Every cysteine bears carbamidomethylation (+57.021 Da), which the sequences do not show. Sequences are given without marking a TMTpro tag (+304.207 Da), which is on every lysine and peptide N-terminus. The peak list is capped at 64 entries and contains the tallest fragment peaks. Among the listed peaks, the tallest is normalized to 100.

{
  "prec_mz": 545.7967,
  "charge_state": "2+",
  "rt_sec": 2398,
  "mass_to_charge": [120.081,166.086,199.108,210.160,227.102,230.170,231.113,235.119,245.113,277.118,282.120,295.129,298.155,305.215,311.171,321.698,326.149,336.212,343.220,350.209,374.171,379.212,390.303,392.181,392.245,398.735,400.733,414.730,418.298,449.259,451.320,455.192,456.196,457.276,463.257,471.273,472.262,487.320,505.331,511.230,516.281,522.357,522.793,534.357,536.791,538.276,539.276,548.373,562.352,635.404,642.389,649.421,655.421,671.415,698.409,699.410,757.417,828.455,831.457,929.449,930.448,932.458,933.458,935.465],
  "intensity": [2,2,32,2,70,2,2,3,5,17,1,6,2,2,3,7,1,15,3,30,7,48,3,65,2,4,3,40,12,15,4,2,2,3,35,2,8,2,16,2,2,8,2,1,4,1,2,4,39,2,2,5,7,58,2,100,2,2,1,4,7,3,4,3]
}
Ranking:
  LSGHPEF (prob. 99%)
Modified residues: only the fixed ones | Formula: C44[13C]7H76N10[15N]2O14 | Calculated mass: 1089.5779 Da | Share of listed intensity explained: 69% | Backbone bonds with an ion: 6 of 6 | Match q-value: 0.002 | Neutral mass: 1089.579 Da | Termini: one end was not made by the enzyme | Order taken from the database: none
Annotated peaks:
m/z 120.081: immonium F
m/z 166.086: y1
m/z 199.108: int(PE-CO)
m/z 227.102: int(PE)
m/z 235.119: int(HP)
m/z 277.118: y2-H2O
m/z 282.120: int(SGH)
m/z 295.129: y2
m/z 305.215: tag ion
m/z 350.209: b4^2
m/z 374.171: y3-H2O
m/z 390.303: a1
m/z 392.181: y3
m/z 398.735: b5^2
m/z 418.298: b1
m/z 463.257: b6^2
m/z 487.320: b2-H2O
m/z 505.331: b2
m/z 511.230: y4-H2O
m/z 534.357: a3
m/z 536.791: prec-H2O^2
m/z 562.352: b3
m/z 671.415: a4
m/z 699.410: b4

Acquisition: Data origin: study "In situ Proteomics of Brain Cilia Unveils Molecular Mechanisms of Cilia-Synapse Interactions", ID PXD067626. Organism of origin: Mus musculus. Sample conditions: extract: streptavidin-enriched biotinylated proteins; fraction: fraction 4. Digest: trypsin. Ion dissociation was performed by HCD.